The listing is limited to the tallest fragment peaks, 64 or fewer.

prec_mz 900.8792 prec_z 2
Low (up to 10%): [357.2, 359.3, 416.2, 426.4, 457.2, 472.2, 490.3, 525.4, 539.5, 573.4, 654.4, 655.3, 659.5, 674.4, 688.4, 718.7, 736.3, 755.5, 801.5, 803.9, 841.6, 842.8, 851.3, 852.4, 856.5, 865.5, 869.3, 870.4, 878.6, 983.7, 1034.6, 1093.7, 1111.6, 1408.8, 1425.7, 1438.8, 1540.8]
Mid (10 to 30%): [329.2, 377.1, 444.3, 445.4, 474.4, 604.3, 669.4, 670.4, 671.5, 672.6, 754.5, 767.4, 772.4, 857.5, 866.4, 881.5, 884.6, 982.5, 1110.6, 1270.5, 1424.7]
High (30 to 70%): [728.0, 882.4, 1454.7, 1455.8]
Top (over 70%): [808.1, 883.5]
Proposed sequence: VSC[Carbamidomethyl]PSC[Carbamidomethyl]QTNYNIDDK
Confidence: 99%
Elemental formula: C72H113N21O29S2; Calculated mass: 1799.7454 Da; Intensity explained: 51%; Backbone bonds with an ion: 12 of 14; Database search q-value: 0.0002; Protein: MJ0042 family finger-like domain/tetratricopeptide repeat protein (MXAN_1942, Q1DAZ3); Protein positions: 3-17; Taxon: Myxococcus xanthus; Order not shown by the fragments: D13-K15
Fragment assignments: y13 2+ (808.1) | y12 (1454.7) | y12 2+ (728.0) | y12 isotope (1455.8) | y11-H2O 2+ (670.4) | y6 (767.4) | y5 (604.3) | y3 (377.1) | b12 (1424.7) | y7 (881.5) | b3-H2O (329.2) | y8 (982.5) | b4 (444.3) | y9 (1110.6) | y10 (1270.5) | y14 2+ (851.3) | b9 (1034.6) | y4 (490.3) | a4 (416.2) | b7-H2O (801.5) | y9 isotope (1111.6) | y3-H2O (359.3) | b12 isotope (1425.7) | y9-NH3 (1093.7)

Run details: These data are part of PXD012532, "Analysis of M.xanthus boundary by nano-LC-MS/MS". The sample under study is from Myxococcus xanthus DK 1622. Enzymatic digestion was performed using trypsin. Measured on LTQ Orbitrap Velos (CID). MS2 resolution: low (0.5 m/z tolerance).